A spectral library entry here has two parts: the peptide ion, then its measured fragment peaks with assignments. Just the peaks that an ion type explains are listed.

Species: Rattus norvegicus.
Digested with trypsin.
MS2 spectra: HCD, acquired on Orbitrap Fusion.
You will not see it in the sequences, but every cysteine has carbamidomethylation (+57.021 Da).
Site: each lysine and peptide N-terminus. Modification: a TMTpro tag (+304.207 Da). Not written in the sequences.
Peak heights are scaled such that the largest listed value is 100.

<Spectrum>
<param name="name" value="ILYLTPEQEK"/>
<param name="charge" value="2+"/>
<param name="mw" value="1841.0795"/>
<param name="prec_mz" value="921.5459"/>
<mass>136.076 227.102 277.155 305.214 355.161 390.303 418.298 451.320 484.203 503.387 531.382 562.352 580.362 666.451 691.393 694.445 708.420 779.534 807.529 880.581 890.567 908.576 917.492 934.516 1035.563 1148.647 1311.710 1424.795</mass>
<RelativeIntensity>6.8 4.4 3.5 40.0 4.4 44.5 100.0 46.3 4.5 4.6 61.5 4.3 12.5 12.4 5.5 63.0 16.5 6.3 34.4 3.6 6.2 29.4 3.5 83.1 20.2 9.3 9.3 7.0</RelativeIntensity>
<assignment>"imm. Y" "internal-PE" "internal-LY" "whole tag" "internal-PEQ" "a1" "b1" "y1" "internal-PEQE" "a2" "b2" "y2-H2O" "y2" "a3" "y3-NH3" "b3" "y3" "a4" "b4" "a5" "b5-H2O" "b5" "y5-NH3" "y5" "y6" "y7" "y8" "y9"</assignment>
</Spectrum>
Probability correct: 0.99